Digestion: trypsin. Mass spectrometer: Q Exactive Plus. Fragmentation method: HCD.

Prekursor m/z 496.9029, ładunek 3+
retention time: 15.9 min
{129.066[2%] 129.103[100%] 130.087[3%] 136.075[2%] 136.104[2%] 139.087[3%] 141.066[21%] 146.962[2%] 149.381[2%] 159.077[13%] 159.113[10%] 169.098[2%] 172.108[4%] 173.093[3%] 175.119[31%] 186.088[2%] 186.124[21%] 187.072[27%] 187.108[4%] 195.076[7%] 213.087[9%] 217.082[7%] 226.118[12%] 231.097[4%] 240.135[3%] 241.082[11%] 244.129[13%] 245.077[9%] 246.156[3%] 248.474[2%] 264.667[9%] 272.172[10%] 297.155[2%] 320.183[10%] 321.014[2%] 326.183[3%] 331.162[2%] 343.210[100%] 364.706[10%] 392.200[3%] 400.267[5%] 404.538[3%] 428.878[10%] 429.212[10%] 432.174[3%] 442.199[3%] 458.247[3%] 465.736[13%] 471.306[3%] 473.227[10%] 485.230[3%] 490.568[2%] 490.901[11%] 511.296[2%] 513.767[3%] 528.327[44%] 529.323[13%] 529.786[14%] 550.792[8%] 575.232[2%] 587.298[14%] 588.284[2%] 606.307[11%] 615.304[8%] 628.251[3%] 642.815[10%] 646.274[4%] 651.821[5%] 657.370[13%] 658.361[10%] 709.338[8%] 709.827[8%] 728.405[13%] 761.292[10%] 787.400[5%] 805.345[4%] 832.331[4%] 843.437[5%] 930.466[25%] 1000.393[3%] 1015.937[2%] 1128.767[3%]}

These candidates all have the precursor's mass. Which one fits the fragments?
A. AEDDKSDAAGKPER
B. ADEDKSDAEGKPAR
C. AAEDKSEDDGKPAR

Choice B, ADEDKSDAEGKPAR. Totals of matched b and y ions: 13 for A, 21 for B and 8 for C.

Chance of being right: 99%
Assignments: 159.077 [a2], 169.098 [internal-PA], 172.108 [y3^2], 175.119 [y1], 186.124 [internal-GK], 187.072 [b2], 217.082 [internal-DE-CO], 244.129 [internal-DK], 245.077 [internal-DE], 246.156 [y2], 264.667 [y5^2], 320.183 [y6-H2O^2], 326.183 [y3-NH3], 331.162 [internal-DKS], 343.210 [y3], 364.706 [y7^2], 465.736 [y9^2], 471.306 [y4], 473.227 [y13^3], 490.901 [p-H2O^3], 511.296 [y5-NH3], 528.327 [y5], 529.786 [y10^2], 587.298 [y11^2], 628.251 [b6-H2O], 642.815 [y12-H2O^2], 646.274 [b6], 651.821 [y12^2], 657.370 [y6], 709.338 [y13^2], 728.405 [y7], 761.292 [b7], 832.331 [b8], 843.437 [y8], 930.466 [y9], 1000.393 [b10-H2O]